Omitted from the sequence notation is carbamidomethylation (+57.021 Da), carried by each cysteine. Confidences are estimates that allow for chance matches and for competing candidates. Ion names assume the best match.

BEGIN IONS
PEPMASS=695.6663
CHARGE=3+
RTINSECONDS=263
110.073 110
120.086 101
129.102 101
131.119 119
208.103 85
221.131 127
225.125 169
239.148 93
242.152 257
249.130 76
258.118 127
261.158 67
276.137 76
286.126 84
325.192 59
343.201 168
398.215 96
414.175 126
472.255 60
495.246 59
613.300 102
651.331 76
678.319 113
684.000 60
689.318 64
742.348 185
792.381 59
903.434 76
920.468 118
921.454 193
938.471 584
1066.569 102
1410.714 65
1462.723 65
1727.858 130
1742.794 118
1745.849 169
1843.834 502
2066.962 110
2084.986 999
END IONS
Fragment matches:
261.158 → y2
398.215 → y3
613.300 → y5
742.348 → y6
938.471 → y8
1066.569 → y9
1742.794 → y14
1843.834 → y15
242.152 → b2
343.201 → b3
129.102 → y1-H2O
920.468 → y8-H2O
1410.714 → y12-H3PO4
1745.849 → y15-H3PO4
225.125 → b2-NH3
325.192 → b3-H2O
472.255 → b4-H2O
921.454 → b8-H3PO4
2084.986 → parent
276.137 → internal FQ
678.319 → internal PVETNH
110.073 → H immonium
Peptide: LQTFSS[Phospho]FQKPVETNHNK (fair, 80%); or LQTFS[Phospho]SFQKPVETNHNK (speculative, 15%)
Same sequence; the site is what is uncertain.
Neutral mass: 2083.977 Da

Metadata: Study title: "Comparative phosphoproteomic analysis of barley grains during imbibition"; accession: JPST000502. Experimental condition: organism: Hordeum vulgare; strain: Golden Promise; material: embryo; extract: phosphopeptide enrichment (HAMMOC, titania). Proteolytic enzyme: trypsin. Instrument of acquisition: TripleTOF 5600.